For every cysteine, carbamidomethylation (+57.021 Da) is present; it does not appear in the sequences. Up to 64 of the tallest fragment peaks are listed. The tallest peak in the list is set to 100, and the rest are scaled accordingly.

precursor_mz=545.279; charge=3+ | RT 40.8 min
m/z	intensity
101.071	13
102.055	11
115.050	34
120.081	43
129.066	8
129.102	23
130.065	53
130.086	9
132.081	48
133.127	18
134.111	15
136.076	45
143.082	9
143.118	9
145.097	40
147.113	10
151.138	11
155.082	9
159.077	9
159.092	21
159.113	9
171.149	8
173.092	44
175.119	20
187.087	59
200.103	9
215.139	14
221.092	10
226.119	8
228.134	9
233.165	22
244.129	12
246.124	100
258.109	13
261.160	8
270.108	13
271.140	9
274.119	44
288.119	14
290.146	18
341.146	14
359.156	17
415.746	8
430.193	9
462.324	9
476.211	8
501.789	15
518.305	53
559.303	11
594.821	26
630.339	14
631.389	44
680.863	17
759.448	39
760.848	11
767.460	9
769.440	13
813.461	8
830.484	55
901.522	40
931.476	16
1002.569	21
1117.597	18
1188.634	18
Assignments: y1 +K at 147.113 | y4 +SQR at 518.305 | y5 +I at 631.389 | y6 +Q at 759.448 | y7 +A at 830.484 | y7(2+) at 415.746 | y8 +A at 901.522 | y9 +T at 1002.569 | y9(2+) at 501.789 | y10 +D at 1117.597 | y10(2+) at 559.303 | y11 +A at 1188.634 | y11(2+) at 594.821 | y12(2+) +A at 630.339 | y13(2+) +T at 680.863 | b2 +SW at 274.119 | y1-H2O at 129.102 | y1-NH3 at 130.086 | y7-NH3 at 813.461 | a2 at 246.124 | internal AA at 143.082 | internal TA-CO at 145.097 | internal TA-H2O at 155.082 | internal TA at 173.092 | internal AQ at 200.103 | internal TAA-H2O at 226.119 | internal TAA at 244.129 | internal AAD at 258.109 | internal ADT-H2O at 270.108 | internal AAQ at 271.140 | internal ADT at 288.119 | internal TAAD at 359.156 | Q immonium at 101.071 | W immonium at 159.092
Peptide: SWTAADTAAQISQRK
P(correct): 0.99
Chemical formula: C69H112N22O24

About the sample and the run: organism=Homo sapiens. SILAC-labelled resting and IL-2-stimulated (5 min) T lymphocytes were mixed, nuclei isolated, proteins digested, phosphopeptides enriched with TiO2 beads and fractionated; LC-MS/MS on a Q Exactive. Conditions of this sample: material: T lymphocyte nuclei; silac mix: resting vs IL-2 stimulated 5 min. The experiment used HCD for fragmentation.